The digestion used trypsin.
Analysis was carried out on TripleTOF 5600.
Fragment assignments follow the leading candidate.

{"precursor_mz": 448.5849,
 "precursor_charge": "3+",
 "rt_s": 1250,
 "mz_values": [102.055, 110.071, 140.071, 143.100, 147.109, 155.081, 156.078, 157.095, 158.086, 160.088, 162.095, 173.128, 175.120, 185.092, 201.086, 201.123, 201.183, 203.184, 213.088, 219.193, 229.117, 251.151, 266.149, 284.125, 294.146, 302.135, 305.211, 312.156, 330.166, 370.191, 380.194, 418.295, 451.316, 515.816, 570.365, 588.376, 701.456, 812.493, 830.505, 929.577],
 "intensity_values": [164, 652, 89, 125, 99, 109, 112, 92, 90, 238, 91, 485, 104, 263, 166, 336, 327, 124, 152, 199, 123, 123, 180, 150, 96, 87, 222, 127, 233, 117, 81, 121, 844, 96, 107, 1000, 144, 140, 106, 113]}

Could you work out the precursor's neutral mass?
It is 1342.733 Da, since (m/z − 1.00728) × 3 gives that value.

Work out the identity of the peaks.
102.055,E immonium
110.071,H immonium
157.095,a2
173.128,int. TV-CO
185.092,b2
201.086,int. AE
201.123,int. TV
229.117,int. VE
251.151,int. LH
284.125,int. AET-H2O
302.135,int. AET
305.211,cleaved tag
312.156,int. ETV-H2O
330.166,int. ETV
380.194,int. ELH
451.316,y1
515.816,y6²⁺
570.365,y2-H2O
588.376,y2
701.456,y3
812.493,y4-H2O
830.505,y4
929.577,y5

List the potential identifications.
[+42.0106]-AAETVELHK[+304.2054] (0.99)